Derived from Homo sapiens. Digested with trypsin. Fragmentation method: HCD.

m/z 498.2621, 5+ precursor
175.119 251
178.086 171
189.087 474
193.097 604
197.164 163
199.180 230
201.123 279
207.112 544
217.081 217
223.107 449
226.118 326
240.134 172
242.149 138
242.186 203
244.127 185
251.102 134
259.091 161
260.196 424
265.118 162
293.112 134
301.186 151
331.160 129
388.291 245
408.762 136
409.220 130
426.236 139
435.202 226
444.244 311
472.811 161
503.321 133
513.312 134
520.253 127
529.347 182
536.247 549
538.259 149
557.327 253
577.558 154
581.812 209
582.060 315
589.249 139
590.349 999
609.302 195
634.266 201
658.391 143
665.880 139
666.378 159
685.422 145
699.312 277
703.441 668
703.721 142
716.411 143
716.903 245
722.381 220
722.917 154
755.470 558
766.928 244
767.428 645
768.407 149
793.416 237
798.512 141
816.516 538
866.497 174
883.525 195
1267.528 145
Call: YSEKEDKYEEEIKLLSDKLK
Confidence in the match: 99%
Elemental formula: C111H179N25O39
Precursor mass error: -2.0 ppm
Share of listed intensity explained: 33%
Cleavages seen: 11 of 19
Peaks accounted for:
260.196,y2+
388.291,y3+
503.321,y4+
590.349,y5+
703.441,y6+
816.516,y7+
408.762,y7++
472.811,y8++
529.347,y9++
658.391,y11++
722.917,y12++
251.102,b2+
242.186,y2-H2O+
685.422,y6-H2O+
798.512,y7-H2O+
223.107,a2+
331.160,int(SDK)
444.244,int(LSDK)